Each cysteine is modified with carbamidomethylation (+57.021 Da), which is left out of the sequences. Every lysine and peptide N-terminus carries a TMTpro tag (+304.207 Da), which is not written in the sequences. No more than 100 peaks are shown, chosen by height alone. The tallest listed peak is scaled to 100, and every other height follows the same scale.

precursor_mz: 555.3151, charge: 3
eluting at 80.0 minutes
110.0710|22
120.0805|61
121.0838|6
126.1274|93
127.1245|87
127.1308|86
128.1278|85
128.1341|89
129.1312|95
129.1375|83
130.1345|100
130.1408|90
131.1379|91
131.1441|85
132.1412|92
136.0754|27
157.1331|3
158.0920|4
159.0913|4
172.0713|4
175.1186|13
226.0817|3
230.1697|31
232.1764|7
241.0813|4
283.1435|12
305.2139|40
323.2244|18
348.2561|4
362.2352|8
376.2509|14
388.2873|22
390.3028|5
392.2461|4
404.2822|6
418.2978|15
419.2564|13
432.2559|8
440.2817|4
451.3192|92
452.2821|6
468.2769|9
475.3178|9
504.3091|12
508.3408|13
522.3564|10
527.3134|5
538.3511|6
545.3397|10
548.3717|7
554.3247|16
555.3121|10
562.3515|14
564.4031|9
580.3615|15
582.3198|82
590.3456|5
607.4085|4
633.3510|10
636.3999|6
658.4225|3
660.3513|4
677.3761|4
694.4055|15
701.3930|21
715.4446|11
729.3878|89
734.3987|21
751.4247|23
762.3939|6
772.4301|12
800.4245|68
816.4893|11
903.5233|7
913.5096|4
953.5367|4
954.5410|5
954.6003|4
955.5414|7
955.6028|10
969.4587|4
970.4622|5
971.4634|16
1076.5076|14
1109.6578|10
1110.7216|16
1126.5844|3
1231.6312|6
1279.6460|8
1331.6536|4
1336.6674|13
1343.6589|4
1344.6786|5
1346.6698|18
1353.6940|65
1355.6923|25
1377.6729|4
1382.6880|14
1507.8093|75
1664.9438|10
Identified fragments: 120.08 imm. F, 121.08 imm. F isotope, 126.13 reporter ion, 127.12 reporter ion, 127.13 reporter ion, 128.13 reporter ion, 128.13 reporter ion, 129.13 reporter ion, 129.14 reporter ion, 130.13 reporter ion, 130.14 reporter ion, 131.14 reporter ion, 131.14 reporter ion, 132.14 reporter ion, 136.08 imm. Y, 305.21 tag ion, 362.24 b1, 419.26 b2, 451.32 y1, 468.28 y6++, 555.31 precursor+++, 562.35 y2-H2O, 580.36 y2, 582.32 b3, 677.38 y3-NH3, 694.41 y3, 701.39 a4, 729.39 b4, 734.40 y4-NH3, 751.42 y4, 772.43 a5, 800.42 b5, 913.51 b6
Interpretation: GGYFALGNEK (99%)
Bond coverage: 9 of 9
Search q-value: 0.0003
Taxon: Mus musculus
Neutral mass: 1662.923 Da
Order taken from the database: none

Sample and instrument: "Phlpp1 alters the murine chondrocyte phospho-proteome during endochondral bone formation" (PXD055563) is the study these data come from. The sample analysed here came from Mus musculus. Experimental condition: material: chondrocytes; extract: total protein (unenriched); fraction: 11. Peptides were produced with trypsin as the protease. Run on Orbitrap Fusion Lumos.